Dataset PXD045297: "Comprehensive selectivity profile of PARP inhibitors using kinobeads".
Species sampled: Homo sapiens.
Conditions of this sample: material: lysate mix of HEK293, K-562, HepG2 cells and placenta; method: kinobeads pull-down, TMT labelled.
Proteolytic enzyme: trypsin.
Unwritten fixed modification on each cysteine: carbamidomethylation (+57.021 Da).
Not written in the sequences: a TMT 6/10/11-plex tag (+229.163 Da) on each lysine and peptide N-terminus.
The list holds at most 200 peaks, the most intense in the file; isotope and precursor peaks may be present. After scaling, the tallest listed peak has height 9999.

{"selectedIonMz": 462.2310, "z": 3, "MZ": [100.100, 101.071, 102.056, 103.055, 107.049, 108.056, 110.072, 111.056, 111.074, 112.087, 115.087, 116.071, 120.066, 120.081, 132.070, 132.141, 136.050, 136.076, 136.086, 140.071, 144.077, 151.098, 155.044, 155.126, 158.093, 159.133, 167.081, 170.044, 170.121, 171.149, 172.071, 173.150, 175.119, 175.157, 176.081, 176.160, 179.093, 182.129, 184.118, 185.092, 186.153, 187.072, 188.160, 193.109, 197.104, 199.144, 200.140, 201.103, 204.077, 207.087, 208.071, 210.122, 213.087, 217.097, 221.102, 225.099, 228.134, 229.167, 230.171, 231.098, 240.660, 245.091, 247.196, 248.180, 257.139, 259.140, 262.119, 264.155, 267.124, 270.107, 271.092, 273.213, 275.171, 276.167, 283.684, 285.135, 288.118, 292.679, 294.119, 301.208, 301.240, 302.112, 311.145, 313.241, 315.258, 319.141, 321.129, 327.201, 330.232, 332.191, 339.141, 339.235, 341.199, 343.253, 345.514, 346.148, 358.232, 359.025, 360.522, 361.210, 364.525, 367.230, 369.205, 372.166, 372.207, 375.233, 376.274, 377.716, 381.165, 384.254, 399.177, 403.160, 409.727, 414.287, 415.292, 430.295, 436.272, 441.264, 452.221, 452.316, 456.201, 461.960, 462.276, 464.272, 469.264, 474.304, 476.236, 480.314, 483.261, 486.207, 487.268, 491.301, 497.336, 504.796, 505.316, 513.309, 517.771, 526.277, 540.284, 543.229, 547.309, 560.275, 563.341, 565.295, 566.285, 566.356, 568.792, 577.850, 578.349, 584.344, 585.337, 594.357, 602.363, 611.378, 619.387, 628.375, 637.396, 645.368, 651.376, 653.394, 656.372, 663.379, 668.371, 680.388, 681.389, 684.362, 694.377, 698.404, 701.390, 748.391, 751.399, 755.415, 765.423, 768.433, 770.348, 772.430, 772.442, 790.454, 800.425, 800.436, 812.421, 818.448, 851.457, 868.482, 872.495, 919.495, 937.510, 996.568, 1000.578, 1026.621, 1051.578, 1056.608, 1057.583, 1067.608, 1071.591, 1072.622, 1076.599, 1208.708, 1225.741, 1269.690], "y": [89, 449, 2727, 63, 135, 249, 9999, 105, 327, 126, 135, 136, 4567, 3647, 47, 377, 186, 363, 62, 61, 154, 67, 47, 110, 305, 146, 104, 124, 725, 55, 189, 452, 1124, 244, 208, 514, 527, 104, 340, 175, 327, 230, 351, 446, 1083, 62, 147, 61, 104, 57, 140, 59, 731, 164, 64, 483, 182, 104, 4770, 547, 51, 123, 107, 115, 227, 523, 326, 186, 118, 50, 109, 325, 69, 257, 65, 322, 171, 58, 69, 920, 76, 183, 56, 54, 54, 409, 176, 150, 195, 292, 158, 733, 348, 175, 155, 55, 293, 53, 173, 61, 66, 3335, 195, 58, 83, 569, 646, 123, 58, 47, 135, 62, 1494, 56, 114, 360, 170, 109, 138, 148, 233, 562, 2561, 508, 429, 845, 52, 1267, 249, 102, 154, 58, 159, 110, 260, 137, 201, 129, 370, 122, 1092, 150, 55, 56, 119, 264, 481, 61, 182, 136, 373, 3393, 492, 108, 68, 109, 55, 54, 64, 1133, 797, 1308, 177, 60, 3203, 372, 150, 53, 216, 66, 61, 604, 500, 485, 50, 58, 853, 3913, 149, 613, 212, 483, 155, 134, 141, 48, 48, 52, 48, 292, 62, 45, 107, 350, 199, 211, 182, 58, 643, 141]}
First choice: HLNSHFNGET, probability 0.99
Modifications: only the fixed ones | Chemical formula: C57[13C]4H90N17[15N]O19 | Theoretical neutral mass: 1383.6734 Da | Precursor mass error: -1.6 ppm | Intensity explained: 61% | Cleavages seen: 9 of 9 | Source protein: TRAF family member-associated NF-kappa-B activator (TANK, Q92844) | Location: 416-425 | Order taken from the database: none
Assignments: immonium H 110.072, tag ion 230.171, y1 120.066, a5 790.454, immonium F 120.081, b3 594.357, b1 367.230, b4 681.389, y1-H2O 102.056, b5++ 409.727, b4-H2O 663.379, b2 480.314, a4 653.394, int. SH-CO 197.104, a1 339.235, b5-H2O 800.436, y2-H2O 231.098, b5 818.448, int. SH 225.099, b8++ 568.792, int. FNG 319.141, b7++ 540.284, b4++ 341.199, b1++ 184.118, immonium H 13C 111.074, int. FN 262.119, int. HF 285.135, b4-H2O++ 332.191, a3 566.356, b6++ 483.261, int. HFNG 456.201, int. GE 187.072, int. HF-CO 257.139, int. NG 172.071, int. LN 228.134, int. NSH-H2O 321.129, y3-H2O 288.118, int. NSH 339.141, int. NG-CO 144.077, b8-NH3++ 560.275, a2 452.316, int. LN-CO 200.140, int. HFN 399.177, int. NSHF 486.207, int. SHF 372.166, int. SH-H2O 207.087, b2++ 240.660